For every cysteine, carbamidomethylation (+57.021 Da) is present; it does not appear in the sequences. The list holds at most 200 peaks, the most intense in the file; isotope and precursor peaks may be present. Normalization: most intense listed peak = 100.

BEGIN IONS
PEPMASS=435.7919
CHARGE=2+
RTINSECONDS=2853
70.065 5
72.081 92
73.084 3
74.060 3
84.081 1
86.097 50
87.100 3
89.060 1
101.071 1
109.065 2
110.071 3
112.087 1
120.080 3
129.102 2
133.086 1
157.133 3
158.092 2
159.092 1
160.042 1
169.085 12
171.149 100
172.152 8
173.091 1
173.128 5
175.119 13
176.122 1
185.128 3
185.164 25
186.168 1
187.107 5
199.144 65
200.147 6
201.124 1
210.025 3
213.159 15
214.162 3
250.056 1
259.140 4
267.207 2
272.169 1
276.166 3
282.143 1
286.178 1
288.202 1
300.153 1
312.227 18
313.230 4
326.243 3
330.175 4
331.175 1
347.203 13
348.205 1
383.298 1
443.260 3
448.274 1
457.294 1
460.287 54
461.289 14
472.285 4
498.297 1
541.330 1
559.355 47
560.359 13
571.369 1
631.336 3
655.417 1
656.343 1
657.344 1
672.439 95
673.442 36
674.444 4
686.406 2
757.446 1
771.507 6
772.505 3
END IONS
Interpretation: VVLVLATR (confidence 0.99)
Molecular formula: C40H75N11O10
Share of listed intensity explained: 91%
Source protein: LmbE family protein (RAM_03225, A0A9R0NR70)
Organism: Amycolatopsis mediterranei
Measured neutral mass: 869.569 Da
Explained peaks:
175.119  y1
276.166  y2
347.203  y3
460.287  y4
559.355  y5
672.439  y6
771.507  y7
199.144  b2
312.227  b3
158.092  y1-NH3
259.140  y2-NH3
330.175  y3-NH3
443.260  y4-NH3
655.417  y6-NH3
171.149  a2
157.133  LA-CO internal
173.091  AT internal
185.128  LA internal
185.164  VL-CO internal
213.159  VL internal
286.178  LAT internal
326.243  LVL internal
72.081  imm(V)
74.060  imm(T)
86.097  imm(L/I)
112.087  imm(R-NH3)
73.084  imm(V) isotope
87.100  imm(L/I) isotope
172.152  a2 isotope
176.122  y1 isotope
186.168  VL-CO internal isotope
200.147  b2 isotope
214.162  VL internal isotope
313.230  b3 isotope
348.205  y3 isotope
461.289  y4 isotope
560.359  y5 isotope
673.442  y6 isotope
674.444  y6 2nd isotope
772.505  y7 isotope

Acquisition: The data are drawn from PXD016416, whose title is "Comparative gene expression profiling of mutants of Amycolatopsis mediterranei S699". The analysed material came from Amycolatopsis mediterranei S699. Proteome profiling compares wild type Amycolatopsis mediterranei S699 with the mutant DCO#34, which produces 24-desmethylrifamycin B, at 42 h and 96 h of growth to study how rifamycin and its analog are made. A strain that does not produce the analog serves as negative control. Enzymatic digestion was performed using trypsin. These spectra were measured on Q Exactive.